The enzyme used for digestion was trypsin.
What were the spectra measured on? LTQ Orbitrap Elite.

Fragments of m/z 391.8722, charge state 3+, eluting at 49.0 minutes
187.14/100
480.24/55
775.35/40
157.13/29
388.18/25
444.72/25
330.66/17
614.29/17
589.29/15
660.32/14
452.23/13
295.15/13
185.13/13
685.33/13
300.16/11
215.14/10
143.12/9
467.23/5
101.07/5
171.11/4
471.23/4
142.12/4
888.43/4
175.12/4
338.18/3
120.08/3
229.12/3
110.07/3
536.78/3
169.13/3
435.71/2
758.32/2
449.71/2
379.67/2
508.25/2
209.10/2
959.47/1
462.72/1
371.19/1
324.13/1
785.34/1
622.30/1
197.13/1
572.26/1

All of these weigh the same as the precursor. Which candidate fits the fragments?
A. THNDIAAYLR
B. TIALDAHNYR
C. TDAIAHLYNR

B, which is TIALDAHNYR.

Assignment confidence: very high
Ion assignments: 187.14 a2; 480.24 y8^2; 775.35 y6; 157.13 int(IA-CO); 388.18 y6^2; 444.72 y7^2; 330.66 y5^2; 589.29 y4; 660.32 y5; 452.23 y3; 295.15 y4^2; 185.13 int(IA); 300.16 int(ALD); 215.14 b2; 471.23 y8-H2O^2; 888.43 y7; 175.12 y1; 338.18 y2; 229.12 int(LD); 110.07 imm(H); 536.78 y9^2; 435.71 y7-H2O^2; 758.32 y6-NH3; 379.67 y6-NH3^2; 209.10 int(AH); 959.47 y8; 371.19 int(ALDA); 324.13 int(DAH); 197.13 b2-H2O; 572.26 y4-NH3